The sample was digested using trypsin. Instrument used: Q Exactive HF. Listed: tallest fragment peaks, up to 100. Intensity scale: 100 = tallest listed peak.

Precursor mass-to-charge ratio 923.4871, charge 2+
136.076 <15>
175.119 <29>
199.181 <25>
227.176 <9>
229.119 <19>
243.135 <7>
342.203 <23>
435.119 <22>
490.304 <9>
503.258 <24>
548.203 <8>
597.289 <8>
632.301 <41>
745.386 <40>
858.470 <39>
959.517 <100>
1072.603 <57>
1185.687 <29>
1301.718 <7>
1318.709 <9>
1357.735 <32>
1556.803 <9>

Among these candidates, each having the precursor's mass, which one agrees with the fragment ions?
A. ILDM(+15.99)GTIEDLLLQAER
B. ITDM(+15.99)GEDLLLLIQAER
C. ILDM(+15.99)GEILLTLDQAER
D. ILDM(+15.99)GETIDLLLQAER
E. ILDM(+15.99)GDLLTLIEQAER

Best fit: E
b and y ions matched to peaks: 5 for A, 2 for B, 5 for C, 5 for D and 11 for E.

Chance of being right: 99%
Explained peaks: 959.52 (y8+) | 1072.60 (y9+) | 632.30 (y5+) | 745.39 (y6+) | 858.47 (y7+) | 1357.74 (y12+) | 175.12 (y1+) | 1185.69 (y10+) | 199.18 (a2+) | 503.26 (y4+) | 342.20 (b3+) | 435.12 (internal DM(+15.99)GD) | 229.12 (internal LD) | 227.18 (b2+) | 597.29 (b6-CH4SO+) | 243.14 (internal IE)